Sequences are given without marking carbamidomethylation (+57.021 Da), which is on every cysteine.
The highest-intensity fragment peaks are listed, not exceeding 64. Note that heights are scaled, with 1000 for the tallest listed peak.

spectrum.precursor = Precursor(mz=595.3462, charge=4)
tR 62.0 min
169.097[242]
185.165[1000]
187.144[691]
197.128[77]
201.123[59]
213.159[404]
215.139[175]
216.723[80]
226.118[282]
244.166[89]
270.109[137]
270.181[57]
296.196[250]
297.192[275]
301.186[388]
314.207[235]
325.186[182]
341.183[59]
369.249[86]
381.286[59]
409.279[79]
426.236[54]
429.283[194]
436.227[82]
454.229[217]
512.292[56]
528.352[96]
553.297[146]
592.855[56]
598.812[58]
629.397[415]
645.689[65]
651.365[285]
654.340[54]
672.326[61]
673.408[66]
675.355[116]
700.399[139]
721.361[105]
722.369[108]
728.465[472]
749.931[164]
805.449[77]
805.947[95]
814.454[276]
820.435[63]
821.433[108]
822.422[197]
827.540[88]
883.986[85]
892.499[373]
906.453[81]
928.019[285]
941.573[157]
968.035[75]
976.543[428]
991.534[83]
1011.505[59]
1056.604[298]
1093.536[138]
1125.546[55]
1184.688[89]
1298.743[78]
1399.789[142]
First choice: VITLPAGVEVTNKDNVVTVKGPK
Match probability: 99%
Mods: none
Error: -1.0 ppm
Backbone bonds with an ion: 19 of 22
Protein match: Large ribosomal subunit protein uL6 (rplF, Q8DS28)
Residues: 8-30
Protein's organism: Streptococcus mutans
Observed mass: 2377.356 Da
Peak identities:
244.166: y_2+
301.186: y_3+
429.283: y_4+
528.352: y_5+
629.397: y_6+
728.465: y_7+
827.540: y_8+
941.573: y_9+
1056.604: y_10+
1184.688: y_11+
592.855: y_11++
1298.743: y_12+
1399.789: y_13+
700.399: y_13++
749.931: y_14++
814.454: y_15++
892.499: y_17++
928.019: y_18++
976.543: y_19++
651.365: y_19+++
213.159: b_2+
314.207: b_3+
805.449: y_15-H2O++
805.947: y_15-NH3++
883.986: y_17-NH3++
968.035: y_19-NH3++
296.196: b_3-H2O+
409.279: b_4-H2O+
185.165: a_2+
169.097: int(PA)
187.144: int(IT-CO)
197.128: int(IT-H2O)
201.123: int(VT)
215.139: int(IT)
226.118: int(PAG)
325.186: int(PAGV)
454.229: int(PAGVE)
553.297: int(PAGVEV)

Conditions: Organism of origin: Streptococcus mutans serotype C. The sample: material: cytoplasmic membrane; medium: Terleckyj defined medium; genotype: wild type. Proteolysis: trypsin. Which instrument? Q Exactive HF.